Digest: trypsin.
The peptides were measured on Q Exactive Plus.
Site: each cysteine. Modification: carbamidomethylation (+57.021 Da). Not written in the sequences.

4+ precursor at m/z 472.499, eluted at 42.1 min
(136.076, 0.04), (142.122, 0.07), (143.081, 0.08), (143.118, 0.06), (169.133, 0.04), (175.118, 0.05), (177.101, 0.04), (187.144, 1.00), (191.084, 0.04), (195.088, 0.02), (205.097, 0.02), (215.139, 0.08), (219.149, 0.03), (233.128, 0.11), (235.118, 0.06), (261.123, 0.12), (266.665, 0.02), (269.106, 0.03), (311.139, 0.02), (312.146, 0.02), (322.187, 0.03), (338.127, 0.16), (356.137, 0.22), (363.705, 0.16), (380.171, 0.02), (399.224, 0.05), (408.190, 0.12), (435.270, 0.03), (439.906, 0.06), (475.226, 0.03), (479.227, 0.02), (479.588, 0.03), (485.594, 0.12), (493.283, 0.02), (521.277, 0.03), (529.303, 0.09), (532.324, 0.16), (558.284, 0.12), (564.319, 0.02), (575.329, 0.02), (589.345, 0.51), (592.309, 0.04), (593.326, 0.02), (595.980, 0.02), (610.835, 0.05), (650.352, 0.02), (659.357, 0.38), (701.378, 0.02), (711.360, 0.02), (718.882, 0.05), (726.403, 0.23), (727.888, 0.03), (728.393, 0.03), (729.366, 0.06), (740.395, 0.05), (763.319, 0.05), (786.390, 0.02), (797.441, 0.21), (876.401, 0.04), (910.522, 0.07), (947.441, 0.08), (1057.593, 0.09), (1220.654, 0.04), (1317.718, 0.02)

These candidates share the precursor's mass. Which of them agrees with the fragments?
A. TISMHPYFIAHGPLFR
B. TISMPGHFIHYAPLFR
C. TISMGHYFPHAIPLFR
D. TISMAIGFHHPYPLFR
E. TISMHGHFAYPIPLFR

Answer: A
Totals of matched b and y ions: 23 for A, 10 for B, 10 for C, 10 for D and 13 for E.

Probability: 99%
Annotation:
136.076	Imm-Y
175.118	y1+
187.144	a2+
195.088	int. HG
215.139	b2+
233.128	int. PY-CO
235.118	int. HP
261.123	int. PY
266.665	y4++
269.106	int. MH
311.139	int. YF
322.187	y2+
338.127	int. SMH-H2O
356.137	int. SMH
363.705	y6++
399.224	y7++
408.190	int. PYF
435.270	y3+
439.906	y11+++
485.594	y12+++
521.277	int. PYFI
529.303	y9++
532.324	y4+
558.284	y14+++
589.345	y5+
592.309	int. PYFIA
595.980	y15+++
610.835	y10++
659.357	y11++
726.403	y6+
727.888	y12++
728.393	y12++ iso1
729.366	int. PYFIAH
797.441	y7+
910.522	y8+
1057.593	y9+
1220.654	y10+
1317.718	y11+